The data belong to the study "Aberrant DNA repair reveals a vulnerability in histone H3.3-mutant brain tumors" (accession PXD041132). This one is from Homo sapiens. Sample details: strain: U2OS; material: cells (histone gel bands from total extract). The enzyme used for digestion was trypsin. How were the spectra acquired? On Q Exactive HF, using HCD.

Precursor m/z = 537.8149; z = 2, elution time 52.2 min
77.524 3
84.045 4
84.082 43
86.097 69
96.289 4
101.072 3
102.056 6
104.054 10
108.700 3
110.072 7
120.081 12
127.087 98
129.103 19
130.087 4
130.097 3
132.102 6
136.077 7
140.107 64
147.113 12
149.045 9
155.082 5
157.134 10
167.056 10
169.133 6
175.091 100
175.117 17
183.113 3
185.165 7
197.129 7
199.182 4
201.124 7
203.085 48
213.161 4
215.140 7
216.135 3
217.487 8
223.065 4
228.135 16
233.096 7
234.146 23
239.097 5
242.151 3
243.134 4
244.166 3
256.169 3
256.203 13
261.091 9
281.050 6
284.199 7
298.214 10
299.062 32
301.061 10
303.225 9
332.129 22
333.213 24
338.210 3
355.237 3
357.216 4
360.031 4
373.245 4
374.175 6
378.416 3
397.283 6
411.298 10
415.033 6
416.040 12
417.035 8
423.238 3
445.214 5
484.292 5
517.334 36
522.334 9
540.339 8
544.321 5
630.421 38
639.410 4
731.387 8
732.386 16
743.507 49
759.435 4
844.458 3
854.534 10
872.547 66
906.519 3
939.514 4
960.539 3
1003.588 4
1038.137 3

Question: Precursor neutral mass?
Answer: Evaluating 2 × (m/z − 1.00728) gives 1073.615 Da.

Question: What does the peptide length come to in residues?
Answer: 9 residues in total.

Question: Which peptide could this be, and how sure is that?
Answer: AMELLK[Propionyl]VSK
How sure: strong, 90%

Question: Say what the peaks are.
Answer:
| m/z | ion |
|---|---|
| 147.113 | y1 |
| 234.146 | y2 |
| 333.213 | y3 |
| 517.334 | y4 |
| 630.421 | y5 |
| 743.507 | y6 |
| 872.547 | y7 |
| 1003.588 | y8 |
| 203.085 | b2 |
| 332.129 | b3 |
| 445.214 | b4 |
| 129.103 | y1-H2O |
| 130.087 | y1-NH3 |
| 216.135 | y2-H2O |
| 854.534 | y7-H2O |
| 175.091 | a2 |
| 215.140 | internal-EL-CO |
| 233.096 | internal-ME-CO |
| 243.134 | internal-EL |
| 256.203 | internal-K[Propionyl]V-CO |
| 261.091 | internal-ME |
| 284.199 | internal-K[Propionyl]V |
| 298.214 | internal-LK[Propionyl] |
| 374.175 | internal-MEL |
| 397.283 | internal-LK[Propionyl]V |
| 411.298 | internal-LLK[Propionyl] |
| 540.339 | internal-ELLK[Propionyl] |
| 84.045 | imm. E-H2O |
| 84.082 | imm. K-NH3 |
| 86.097 | imm. L/I |
| 102.056 | imm. E |
| 104.054 | imm. M |

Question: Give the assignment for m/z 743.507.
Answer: m/z: 743.507 | Ion: y6 | Description: the last 6 residues (LLKVSK), charge 1+

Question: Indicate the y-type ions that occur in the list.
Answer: y1, y2, y3, y4, y5, y6, y7 and y8.